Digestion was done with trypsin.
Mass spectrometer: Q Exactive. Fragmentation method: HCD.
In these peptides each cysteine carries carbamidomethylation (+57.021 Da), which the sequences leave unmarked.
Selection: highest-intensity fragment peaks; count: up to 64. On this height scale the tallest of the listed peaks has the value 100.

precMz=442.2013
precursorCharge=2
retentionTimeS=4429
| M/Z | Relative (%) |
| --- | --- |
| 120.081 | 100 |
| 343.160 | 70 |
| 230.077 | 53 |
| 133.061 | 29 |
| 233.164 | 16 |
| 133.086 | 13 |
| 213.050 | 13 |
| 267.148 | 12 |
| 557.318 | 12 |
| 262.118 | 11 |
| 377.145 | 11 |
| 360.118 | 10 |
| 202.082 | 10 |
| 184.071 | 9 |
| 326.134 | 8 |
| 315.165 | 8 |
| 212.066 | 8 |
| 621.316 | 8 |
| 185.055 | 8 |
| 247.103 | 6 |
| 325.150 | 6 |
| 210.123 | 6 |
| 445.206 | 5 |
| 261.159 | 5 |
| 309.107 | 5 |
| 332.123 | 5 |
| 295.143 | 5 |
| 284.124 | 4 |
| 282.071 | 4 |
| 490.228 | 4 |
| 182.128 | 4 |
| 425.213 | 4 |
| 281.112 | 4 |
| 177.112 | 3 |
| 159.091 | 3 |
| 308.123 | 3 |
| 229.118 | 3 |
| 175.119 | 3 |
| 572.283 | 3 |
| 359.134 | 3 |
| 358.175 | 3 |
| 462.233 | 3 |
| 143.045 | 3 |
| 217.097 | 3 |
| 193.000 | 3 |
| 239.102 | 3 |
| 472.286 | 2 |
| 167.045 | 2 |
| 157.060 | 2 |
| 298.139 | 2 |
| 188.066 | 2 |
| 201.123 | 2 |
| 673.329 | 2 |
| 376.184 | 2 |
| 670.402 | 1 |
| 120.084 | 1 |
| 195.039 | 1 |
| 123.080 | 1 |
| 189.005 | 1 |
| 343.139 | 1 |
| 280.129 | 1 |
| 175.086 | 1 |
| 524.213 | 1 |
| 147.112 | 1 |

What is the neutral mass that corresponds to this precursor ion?
Result 882.388 Da; calc: (m/z − 1.00728) × 2.

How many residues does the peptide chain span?
It contains 7 residues.

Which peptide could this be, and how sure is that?
NDLFFNN (prob. 98%)

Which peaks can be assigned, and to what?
{"120.081": "immonium F", "133.061": "y1", "201.123": "internal DL-CO", "202.082": "a2", "212.066": "b2-H2O", "213.050": "b2-NH3", "229.118": "internal DL", "230.077": "b2", "233.164": "internal LF-CO", "247.103": "y2", "261.159": "internal LF", "262.118": "internal FN", "267.148": "internal FF-CO", "295.143": "internal FF", "315.165": "a3", "325.150": "b3-H2O", "326.134": "b3-NH3", "343.160": "b3", "376.184": "internal DLF", "377.145": "y3-NH3", "462.233": "a4", "490.228": "b4", "524.213": "y4-NH3"}